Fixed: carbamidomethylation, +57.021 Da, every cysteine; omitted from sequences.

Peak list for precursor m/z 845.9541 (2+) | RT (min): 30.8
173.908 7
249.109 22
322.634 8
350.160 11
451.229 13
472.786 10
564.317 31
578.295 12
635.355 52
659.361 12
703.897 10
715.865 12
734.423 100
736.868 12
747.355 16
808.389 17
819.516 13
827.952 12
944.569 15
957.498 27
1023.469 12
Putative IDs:
1) IEHALAVLPPAGATTTE: moderate
2) IEHALAVPLPAGATTTE: very weak
Two adjacent residues could be the other way round.
Observed mass: 1689.894 Da
Interpreted peaks (top candidate): 249.109 -> y2; 350.160 -> y3; 747.355 -> y8; 957.498 -> y10; 451.229 -> b4; 564.317 -> b5; 635.355 -> b6; 734.423 -> b7; 944.569 -> b9; 472.786 -> b9++

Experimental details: The sample was sourced from Ferrimicrobium acidiphilum DSM 19497. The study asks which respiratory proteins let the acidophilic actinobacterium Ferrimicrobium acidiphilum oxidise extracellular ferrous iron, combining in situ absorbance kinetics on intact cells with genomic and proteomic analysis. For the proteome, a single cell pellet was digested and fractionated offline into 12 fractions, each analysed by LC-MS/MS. Sample details: strain: DSM 19497; material: cells. Digestion of the proteins employed trypsin. Spectra were acquired by HCD fragmentation; the instrument was Orbitrap Fusion.